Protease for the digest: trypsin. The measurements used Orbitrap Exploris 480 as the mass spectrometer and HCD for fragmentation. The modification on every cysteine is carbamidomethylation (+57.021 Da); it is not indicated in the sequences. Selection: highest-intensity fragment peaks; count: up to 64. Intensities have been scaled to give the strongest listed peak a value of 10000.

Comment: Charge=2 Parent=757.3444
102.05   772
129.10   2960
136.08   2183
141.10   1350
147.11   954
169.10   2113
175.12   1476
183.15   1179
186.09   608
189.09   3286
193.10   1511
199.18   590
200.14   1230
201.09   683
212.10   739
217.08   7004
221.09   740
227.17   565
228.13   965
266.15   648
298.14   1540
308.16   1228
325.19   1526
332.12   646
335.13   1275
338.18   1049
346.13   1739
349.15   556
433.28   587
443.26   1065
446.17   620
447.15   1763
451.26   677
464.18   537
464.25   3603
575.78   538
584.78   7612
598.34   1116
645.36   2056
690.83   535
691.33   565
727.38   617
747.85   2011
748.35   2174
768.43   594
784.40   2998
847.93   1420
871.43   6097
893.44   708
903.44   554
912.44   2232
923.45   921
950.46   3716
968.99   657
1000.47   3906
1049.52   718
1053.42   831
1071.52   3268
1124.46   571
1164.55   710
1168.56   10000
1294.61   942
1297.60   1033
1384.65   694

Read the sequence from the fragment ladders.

Since the precursor at m/z 757.3444 has charge 2+, its neutral mass is 1512.674 Da.

Stepping through the y ions from the C-terminus, beginning from water plus a proton (19.018):
y1 175.12: +156.10 = R
y2 338.18: +163.06 = Y
y3 451.26: +113.08 = L/I
y4 598.34: +147.08 = F
y5 727.38: +129.04 = E
y6 784.40: +57.02 = G
y7 871.43: +87.03 = S
y8 1000.47: +129.04 = E
y9 1071.52: +71.05 = A
y10 1168.56: +97.04 = P
y11 1297.60: +129.04 = E
MH+ minus the last y ion: 216.08 = a mass that would fit D + T, or E + S

b series, N-terminal residue first, counted from a proton (1.007):
b2 217.08: +216.07 = a mass that would fit D + T, or E + S
b3 346.13: +129.05 = E

That gives (216.07 Da)EPAESGEFLYR; these steps do not settle the rest. Leu and Ile weigh the same, so both are written L.

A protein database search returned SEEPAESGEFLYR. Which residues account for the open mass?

216.07 Da is SE, whose residues add up to 216.075.
Its calculated mass is 1512.673 Da, and the precursor gives 1512.674.

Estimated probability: 99%
Ions assigned: 175.12 = y1+, 338.18 = y2+, 451.26 = y3+, 598.34 = y4+, 727.38 = y5+, 784.40 = y6+, 871.43 = y7+, 1000.47 = y8+, 1071.52 = y9+, 1168.56 = y10+, 584.78 = y10++, 1297.60 = y11+, 217.08 = b2+, 346.13 = b3+, 575.78 = y10-H2O++, 189.09 = a2+, 141.10 = int PA-CO, 169.10 = int PA, 201.09 = int AE, 298.14 = int EPA, 102.05 = E immonium, 136.08 = Y immonium
Another precursor seems to contribute: QGYDVGGSDGLPGYK [z=2] - 147.11 = y1+, 186.09 = b2+, 349.15 = b3+, 464.18 = b4+, 464.25 = y4+, 893.44 = y9+, 950.46 = y10+, 1164.55 = y12+